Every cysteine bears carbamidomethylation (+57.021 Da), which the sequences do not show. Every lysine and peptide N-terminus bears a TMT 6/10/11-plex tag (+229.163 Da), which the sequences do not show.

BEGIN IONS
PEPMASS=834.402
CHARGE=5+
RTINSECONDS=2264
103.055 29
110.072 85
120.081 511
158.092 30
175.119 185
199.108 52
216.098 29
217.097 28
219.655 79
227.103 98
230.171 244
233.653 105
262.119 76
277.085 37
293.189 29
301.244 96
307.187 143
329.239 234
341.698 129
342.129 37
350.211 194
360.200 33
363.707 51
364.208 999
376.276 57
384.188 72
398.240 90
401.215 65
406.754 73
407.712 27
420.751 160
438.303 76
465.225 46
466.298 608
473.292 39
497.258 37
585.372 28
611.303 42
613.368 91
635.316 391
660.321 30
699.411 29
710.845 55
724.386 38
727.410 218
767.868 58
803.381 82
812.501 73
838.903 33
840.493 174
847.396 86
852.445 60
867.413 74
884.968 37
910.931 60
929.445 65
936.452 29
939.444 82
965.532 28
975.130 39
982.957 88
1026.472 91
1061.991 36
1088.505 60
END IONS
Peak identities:
175.12,y1
401.22,y3
635.32,y5
847.40,y7
660.32,y11++
710.85,y12++
767.87,y13++
803.38,y14++
838.90,y15++
867.41,y16++
910.93,y17++
939.44,y18++
982.96,y19++
1026.47,y20++
1061.99,y21++
329.24,b1
466.30,b2
233.65,b2++
613.37,b3
307.19,b3++
727.41,b4
364.21,b4++
840.49,b5
420.75,b5++
884.97,b11++
158.09,y1-NH3
384.19,y3-NH3
301.24,a1
438.30,a2
585.37,a3
699.41,a4
812.50,a5
199.11,int(PE-CO)
216.10,int(NT)
227.10,int(PE)
262.12,int(FN)
277.09,int(M[Oxidation]E)
342.13,int(PED)
473.29,int(DK)
929.45,int(PEDDKD)
110.07,Imm-H
120.08,Imm-F
230.17,whole tag
Best candidate: VHFNLPEDDKDM[Oxidation]EASSGSGAANTSQTRPN[Deamidated]SFPER with an M+1 precursor, 90%
PTMs: oxidation on M12 and deamidation on N29 | Calculated mass: 4165.9653 Da | Source protein: Myopalladin (Mypn, Q5DTJ9) | Species: Mus musculus | Neutral mass: 4166.974 Da (M+1 peak) | Order not fixed by the main ion series: P6-D11, M12-E13, S24-R27, P28-N29, S30-F31, P32-E33

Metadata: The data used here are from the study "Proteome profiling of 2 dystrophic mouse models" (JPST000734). In terms of species, the sample is from Mus musculus. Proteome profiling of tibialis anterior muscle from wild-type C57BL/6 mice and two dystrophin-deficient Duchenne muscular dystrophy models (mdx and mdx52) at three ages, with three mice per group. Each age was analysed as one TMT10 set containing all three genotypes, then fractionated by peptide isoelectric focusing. Digest: trypsin. How were the spectra acquired? On Q Exactive, using HCD.